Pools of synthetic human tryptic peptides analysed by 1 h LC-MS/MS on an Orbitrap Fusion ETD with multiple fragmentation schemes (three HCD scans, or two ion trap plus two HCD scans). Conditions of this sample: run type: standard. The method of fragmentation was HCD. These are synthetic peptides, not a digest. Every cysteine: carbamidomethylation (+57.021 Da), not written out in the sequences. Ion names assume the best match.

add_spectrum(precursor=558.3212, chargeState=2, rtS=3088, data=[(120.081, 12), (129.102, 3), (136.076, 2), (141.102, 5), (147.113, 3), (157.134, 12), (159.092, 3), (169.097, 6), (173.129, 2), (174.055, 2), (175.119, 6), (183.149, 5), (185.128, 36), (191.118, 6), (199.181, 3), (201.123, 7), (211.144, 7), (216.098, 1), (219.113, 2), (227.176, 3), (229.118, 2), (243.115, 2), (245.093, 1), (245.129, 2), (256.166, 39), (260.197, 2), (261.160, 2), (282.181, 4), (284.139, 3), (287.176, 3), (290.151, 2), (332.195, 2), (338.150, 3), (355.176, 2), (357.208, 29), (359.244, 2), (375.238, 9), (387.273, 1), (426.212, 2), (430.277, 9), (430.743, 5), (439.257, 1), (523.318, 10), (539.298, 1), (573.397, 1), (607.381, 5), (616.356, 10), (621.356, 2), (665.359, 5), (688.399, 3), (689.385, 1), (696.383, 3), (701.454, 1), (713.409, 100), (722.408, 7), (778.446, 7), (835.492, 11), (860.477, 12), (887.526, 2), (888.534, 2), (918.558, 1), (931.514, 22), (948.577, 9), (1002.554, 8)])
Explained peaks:
175.119  y1
359.244  y3
430.277  y4
616.356  y5
713.409  y6
357.208  y6 2+
860.477  y7
430.743  y7 2+
931.514  y8
1002.554  y9
185.128  b2
256.166  b3
696.383  y6-NH3
157.134  a2
191.118  internal-AF-CO
219.113  internal-AF
245.129  internal-FP
284.139  internal-PW
290.151  internal-AAF
355.176  internal-PWA
426.212  internal-PWAA
539.298  internal-PWAAL
120.081  imm. F
159.092  imm. W
Best candidate: LAAFPWAALR (0.99)
Theoretical neutral mass: 1114.6287 Da
Intensity explained: 69%
Precursor neutral mass: 1114.628 Da
Residues the ladder does not order: A8-L9